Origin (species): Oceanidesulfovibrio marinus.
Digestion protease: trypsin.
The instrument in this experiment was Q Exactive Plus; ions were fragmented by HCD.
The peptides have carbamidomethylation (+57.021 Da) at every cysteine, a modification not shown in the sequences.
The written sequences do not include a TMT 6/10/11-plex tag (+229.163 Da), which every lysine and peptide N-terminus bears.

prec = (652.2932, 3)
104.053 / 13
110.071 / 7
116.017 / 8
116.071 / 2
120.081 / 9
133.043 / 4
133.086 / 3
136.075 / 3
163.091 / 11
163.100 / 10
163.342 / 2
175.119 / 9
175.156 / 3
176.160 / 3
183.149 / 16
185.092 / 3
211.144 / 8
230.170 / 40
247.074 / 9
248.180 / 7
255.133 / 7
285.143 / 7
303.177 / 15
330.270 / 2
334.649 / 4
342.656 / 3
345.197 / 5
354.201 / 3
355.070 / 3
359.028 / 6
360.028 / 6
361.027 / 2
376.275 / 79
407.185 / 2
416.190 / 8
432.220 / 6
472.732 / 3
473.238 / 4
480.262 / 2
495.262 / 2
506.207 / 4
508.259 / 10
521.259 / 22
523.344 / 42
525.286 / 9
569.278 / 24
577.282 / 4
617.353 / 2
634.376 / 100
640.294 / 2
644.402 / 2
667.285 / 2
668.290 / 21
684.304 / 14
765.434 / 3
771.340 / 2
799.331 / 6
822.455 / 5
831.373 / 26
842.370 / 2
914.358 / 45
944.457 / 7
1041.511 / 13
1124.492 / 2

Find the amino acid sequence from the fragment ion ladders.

Precursor m/z 652.2932, charge 3+, neutral mass 1953.858 Da.

Reading from the C-terminal end, the y series starts at water plus a proton (19.018):
y1 175.119: +156.101 = R
y2 303.177: +128.058 = Q
y3 432.220: +129.043 = E
y4 569.278: +137.058 = H
y5 684.304: +115.026 = D
y6 831.373: +147.069 = F
y7 944.457: +113.084 = L/I
y8 1041.511: +97.054 = P
Last y ion to whole peptide (MH+): 913.35 = an unread stretch

The b series is read from the N-terminus and starts from a proton (1.007):
b1 345.197: +344.190 = D with the terminal +229.16
b2 508.259: +163.062 = Y
b3 668.290: +160.031 = C(+57.02)
b4 799.331: +131.041 = M
b5 914.358: +115.027 = D
b7 1124.492: +210.134 = a gap (could be L/I + P, in either order)

Sequence matched: DYCMDPLFDHEQR (theoretical mass 1953.855 Da). The steps do not tell L from I, so the letters chosen there are not shown by the ladders.

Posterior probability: 99%
Fragment assignments:
914.358,b5
230.170,cleaved tag
831.373,y6
569.278,y4
521.259,y8++
668.290,b3
183.149,int(PL-CO)
303.177,y2
684.304,y5
104.053,imm M
1041.511,y8
508.259,b2
247.074,int(MD)
175.119,y1
120.081,imm F
416.190,y6++
211.144,int(PL)
944.457,y7
285.143,y4++
110.071,imm H
432.220,y3
799.331,b4
345.197,b1
133.043,imm C(cam)
473.238,int(DPLF)
342.656,y5++
472.732,y7++
136.075,imm Y
480.262,a2
407.185,y6-H2O++
640.294,a3
1124.492,b7
667.285,y5-NH3
771.340,a4